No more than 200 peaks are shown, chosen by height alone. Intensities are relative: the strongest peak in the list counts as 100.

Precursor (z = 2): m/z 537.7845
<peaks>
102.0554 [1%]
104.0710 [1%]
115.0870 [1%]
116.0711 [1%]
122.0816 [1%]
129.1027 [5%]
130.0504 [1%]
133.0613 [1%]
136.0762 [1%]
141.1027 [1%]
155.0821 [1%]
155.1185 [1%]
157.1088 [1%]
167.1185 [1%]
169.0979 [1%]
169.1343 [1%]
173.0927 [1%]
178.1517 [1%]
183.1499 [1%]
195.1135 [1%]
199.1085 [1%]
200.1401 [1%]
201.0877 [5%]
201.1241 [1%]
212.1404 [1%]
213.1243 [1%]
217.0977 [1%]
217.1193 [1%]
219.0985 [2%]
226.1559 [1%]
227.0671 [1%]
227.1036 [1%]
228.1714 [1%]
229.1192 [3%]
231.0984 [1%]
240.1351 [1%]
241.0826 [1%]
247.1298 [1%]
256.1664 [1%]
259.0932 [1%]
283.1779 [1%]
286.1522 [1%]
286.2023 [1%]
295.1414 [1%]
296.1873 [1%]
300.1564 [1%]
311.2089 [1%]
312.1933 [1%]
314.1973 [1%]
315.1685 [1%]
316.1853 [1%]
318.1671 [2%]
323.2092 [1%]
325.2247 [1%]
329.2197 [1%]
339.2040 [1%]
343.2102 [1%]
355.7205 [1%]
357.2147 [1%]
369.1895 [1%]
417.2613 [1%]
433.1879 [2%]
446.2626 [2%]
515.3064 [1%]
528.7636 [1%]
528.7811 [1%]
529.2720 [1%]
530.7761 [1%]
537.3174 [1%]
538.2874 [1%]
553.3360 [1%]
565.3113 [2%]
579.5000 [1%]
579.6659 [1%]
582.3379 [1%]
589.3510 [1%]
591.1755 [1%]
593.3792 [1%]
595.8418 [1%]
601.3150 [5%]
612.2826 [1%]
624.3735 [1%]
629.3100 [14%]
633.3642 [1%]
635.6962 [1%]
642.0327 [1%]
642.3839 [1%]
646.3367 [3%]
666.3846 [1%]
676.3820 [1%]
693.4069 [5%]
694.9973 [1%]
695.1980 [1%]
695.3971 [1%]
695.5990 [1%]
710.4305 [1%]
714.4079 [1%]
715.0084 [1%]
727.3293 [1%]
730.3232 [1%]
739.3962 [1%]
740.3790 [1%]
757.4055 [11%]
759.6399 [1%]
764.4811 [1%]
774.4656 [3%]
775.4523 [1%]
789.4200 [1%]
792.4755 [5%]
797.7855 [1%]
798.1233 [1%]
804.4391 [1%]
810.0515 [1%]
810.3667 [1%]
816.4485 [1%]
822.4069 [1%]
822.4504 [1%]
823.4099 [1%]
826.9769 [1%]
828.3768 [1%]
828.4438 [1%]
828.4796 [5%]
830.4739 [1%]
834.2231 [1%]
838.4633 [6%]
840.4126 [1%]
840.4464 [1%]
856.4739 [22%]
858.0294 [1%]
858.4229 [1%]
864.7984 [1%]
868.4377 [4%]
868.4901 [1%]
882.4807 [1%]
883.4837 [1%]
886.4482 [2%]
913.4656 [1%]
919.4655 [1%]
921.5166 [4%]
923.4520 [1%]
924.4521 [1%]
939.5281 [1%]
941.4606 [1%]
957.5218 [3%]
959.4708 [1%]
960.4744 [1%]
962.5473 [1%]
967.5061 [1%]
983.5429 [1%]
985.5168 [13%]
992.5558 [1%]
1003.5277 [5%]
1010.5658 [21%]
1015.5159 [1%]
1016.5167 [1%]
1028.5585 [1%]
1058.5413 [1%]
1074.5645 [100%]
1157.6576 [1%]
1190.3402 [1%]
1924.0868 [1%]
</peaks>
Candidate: REM(+15.99)PVKVEA - confident, 99%
Precursor mass error: +0.5 ppm | Explained intensity: 75% | Bonds covered: 6 of 8 | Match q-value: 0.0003 | From protein: Importin-7 (IPO7, O95373) | Protein's organism: Homo sapiens | Measured neutral mass: 1073.554 Da | Order taken from the database: R1-E2, P4-V5
Fragment matches: 102.0554: immonium E, 201.0877: y2-H2O, 219.0985: y2, 286.1522: b2, 300.1564: y3-H2O, 318.1671: y3, 325.2247: internal PVK, 339.2040: internal KVE-H2O, 357.2147: internal KVE, 369.1895: b3-CH4SO, 433.1879: b3, 446.2626: y4, 528.7811: precursor-H2O²⁺, 529.2720: precursor-NH3²⁺, 553.3360: internal PVKVE, 565.3113: b5-CH4SO, 601.3150: a5, 612.2826: b5-NH3, 624.3735: y6-H2O, 629.3100: b5, 642.3839: y6, 693.4069: b6-CH4SO, 739.3962: b6-H2O, 740.3790: b6-NH3, 757.4055: b6, 789.4200: y7, 792.4755: b7-CH4SO, 828.4796: a7, 838.4633: b7-H2O, 856.4739: b7, 921.5166: b8-CH4SO, 957.5218: a8, 967.5061: b8-H2O, 985.5168: b8, 1074.5645: precursor

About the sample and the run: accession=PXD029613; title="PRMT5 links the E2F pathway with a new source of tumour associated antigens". This sample is of Homo sapiens origin. Experimental condition: strain: HCT116; material: colon cancer cells. Prep note: protease digestion skipped. The instrument was Orbitrap Fusion Lumos.